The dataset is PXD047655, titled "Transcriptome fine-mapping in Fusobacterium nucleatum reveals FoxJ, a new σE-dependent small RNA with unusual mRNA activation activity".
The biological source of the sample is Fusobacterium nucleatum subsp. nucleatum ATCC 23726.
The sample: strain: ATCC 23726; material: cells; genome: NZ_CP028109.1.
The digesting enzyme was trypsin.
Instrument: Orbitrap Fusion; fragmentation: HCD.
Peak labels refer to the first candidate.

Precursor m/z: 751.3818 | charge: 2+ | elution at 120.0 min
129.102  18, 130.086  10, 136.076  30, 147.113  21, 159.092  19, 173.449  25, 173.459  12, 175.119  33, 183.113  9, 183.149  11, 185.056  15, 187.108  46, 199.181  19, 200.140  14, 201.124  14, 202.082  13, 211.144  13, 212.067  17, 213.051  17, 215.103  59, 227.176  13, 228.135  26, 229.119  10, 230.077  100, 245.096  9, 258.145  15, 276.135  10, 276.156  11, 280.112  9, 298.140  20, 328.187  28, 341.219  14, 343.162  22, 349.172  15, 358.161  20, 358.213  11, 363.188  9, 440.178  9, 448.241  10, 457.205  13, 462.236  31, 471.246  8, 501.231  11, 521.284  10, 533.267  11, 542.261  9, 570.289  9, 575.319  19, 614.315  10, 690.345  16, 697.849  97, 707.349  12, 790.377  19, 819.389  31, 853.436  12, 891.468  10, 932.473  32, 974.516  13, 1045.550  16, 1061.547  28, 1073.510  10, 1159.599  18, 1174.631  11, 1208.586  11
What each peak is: y1-H2O 129.10 | y1-NH3 130.09 | y1 147.11 | W immonium 159.09 | a2 202.08 | b2-H2O 212.07 | b2-NH3 213.05 | b2 230.08 | y2-H2O 258.15 | y2 276.16 | internal INL 341.22 | b3 343.16 | internal IED 358.16 | b4-NH3 440.18 | b4 457.21 | y3 462.24 | internal LIED 471.25 | b5 570.29 | y4 575.32 | y5 690.35 | y6 819.39 | y7 932.47 | y8 1045.55 | y9 1159.60 | b10-H2O 1208.59
Hits:
* DNINLIEDLWEK (secure, 99%)
Monoisotopic mass: 1500.7460 Da
Precursor mass error: +2.0 ppm
Intensity explained: 41%
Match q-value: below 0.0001
Taxon: Fusobacterium nucleatum
Observed mass: 1500.749 Da
Order not shown by the fragments: D1-N2